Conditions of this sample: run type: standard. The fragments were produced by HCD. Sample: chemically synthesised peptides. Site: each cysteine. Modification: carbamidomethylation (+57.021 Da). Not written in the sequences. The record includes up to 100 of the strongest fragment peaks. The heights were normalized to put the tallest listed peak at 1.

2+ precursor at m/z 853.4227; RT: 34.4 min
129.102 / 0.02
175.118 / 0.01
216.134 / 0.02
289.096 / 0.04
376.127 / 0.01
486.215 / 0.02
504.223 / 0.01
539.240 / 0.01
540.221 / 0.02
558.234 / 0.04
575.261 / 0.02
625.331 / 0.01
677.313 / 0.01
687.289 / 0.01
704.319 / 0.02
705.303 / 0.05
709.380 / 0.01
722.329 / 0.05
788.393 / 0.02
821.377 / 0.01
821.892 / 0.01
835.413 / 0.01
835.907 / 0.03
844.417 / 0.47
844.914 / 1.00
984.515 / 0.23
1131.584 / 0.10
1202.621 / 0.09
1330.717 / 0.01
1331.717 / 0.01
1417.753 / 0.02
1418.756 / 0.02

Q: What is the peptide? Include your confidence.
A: QCSKAFPVYSSYLR
Reliability: 0.99

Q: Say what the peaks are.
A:
m/z 175.118: y1
m/z 216.134: internal SK
m/z 289.096: b2
m/z 376.127: b3
m/z 486.215: b4-H2O
m/z 504.223: b4
m/z 558.234: b5-NH3
m/z 575.261: b5
m/z 625.331: y5
m/z 704.319: b6-H2O
m/z 705.303: b6-NH3
m/z 709.380: y12(2+)
m/z 722.329: b6
m/z 788.393: y6
m/z 844.417: prec-H2O(2+)
m/z 844.914: prec-NH3(2+)
m/z 984.515: y8
m/z 1131.584: y9
m/z 1202.621: y10
m/z 1330.717: y11
m/z 1331.717: y11 iso1
m/z 1417.753: y12
m/z 1418.756: y12 iso1

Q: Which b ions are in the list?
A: b2, b3, b4, b5 and b6.

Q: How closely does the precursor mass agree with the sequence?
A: m/z (calc) = 853.4220; error = +0.9 ppm.

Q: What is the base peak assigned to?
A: m/z 844.914 is identified as prec-NH3(2+), representing the whole peptide after loss of ammonia.

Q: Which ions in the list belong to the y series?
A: y1, y5, y6, y8, y9, y10, y11 and y12.